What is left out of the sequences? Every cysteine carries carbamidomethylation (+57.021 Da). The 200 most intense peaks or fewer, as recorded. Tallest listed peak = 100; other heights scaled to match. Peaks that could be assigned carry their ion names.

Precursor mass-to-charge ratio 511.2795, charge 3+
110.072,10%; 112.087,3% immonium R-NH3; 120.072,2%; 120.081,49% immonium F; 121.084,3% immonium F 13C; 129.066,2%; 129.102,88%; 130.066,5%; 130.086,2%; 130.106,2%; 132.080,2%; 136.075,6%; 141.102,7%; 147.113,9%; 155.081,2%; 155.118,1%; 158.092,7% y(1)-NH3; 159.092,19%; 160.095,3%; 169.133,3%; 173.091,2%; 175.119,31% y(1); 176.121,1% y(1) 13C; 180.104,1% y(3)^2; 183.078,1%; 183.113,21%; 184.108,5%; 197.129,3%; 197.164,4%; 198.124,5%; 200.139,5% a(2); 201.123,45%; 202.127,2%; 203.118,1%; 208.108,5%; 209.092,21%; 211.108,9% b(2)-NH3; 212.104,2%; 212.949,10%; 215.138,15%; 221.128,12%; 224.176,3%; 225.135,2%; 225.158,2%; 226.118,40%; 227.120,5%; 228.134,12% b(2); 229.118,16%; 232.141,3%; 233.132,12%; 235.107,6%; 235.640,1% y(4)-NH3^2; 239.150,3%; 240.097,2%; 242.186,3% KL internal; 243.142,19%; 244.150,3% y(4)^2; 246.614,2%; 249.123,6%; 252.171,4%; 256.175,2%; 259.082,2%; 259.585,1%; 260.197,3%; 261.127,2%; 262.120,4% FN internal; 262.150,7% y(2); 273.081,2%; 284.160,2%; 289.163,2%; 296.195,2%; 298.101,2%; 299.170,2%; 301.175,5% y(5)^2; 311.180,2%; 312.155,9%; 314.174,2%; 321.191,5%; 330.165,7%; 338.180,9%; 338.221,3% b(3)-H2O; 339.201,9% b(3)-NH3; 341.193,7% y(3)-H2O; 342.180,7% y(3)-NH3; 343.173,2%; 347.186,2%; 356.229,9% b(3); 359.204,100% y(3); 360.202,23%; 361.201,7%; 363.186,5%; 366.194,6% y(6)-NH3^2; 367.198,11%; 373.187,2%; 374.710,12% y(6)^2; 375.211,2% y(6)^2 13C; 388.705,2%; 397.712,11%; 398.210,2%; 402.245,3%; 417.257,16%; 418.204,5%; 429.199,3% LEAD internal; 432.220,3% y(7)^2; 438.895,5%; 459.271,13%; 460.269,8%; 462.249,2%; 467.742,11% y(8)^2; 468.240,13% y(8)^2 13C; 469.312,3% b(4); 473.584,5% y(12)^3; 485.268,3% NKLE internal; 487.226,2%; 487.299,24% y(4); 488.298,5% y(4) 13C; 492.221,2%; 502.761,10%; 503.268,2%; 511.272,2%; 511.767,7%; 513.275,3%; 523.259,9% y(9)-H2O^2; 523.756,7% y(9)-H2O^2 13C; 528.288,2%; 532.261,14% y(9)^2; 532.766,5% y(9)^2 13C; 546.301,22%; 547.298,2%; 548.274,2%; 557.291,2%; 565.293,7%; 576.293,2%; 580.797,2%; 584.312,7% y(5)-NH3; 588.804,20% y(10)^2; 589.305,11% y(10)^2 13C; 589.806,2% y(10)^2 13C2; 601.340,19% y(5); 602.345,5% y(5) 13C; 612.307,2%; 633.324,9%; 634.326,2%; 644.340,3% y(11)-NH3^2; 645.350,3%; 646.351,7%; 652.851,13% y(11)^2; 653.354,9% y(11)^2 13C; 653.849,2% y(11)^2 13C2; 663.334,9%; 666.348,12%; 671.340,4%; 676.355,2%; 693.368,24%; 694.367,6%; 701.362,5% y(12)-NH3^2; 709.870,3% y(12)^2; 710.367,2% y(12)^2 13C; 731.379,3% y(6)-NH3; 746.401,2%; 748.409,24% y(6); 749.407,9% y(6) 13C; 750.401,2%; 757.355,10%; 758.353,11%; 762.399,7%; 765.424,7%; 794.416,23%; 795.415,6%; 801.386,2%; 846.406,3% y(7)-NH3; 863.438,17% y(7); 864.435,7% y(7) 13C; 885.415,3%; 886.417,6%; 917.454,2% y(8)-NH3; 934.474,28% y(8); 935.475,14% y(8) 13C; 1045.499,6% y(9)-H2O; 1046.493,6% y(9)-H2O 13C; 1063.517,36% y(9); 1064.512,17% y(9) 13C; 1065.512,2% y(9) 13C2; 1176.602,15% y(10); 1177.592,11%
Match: INKLEADFNKPSR (99%)
Modified residues: none; Molecular formula: C67H110N20O21; Precursor error: +0.8 ppm; Intensity explained: 45%; Organism: Dreissena polymorpha; Neutral mass: 1530.817 Da; Cleavage: one end was not made by the enzyme

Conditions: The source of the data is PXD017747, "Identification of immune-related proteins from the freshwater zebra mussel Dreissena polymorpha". Origin (species): Dreissena polymorpha. The proteins had been digested by trypsin. Tandem mass spectra were obtained on Q Exactive HF.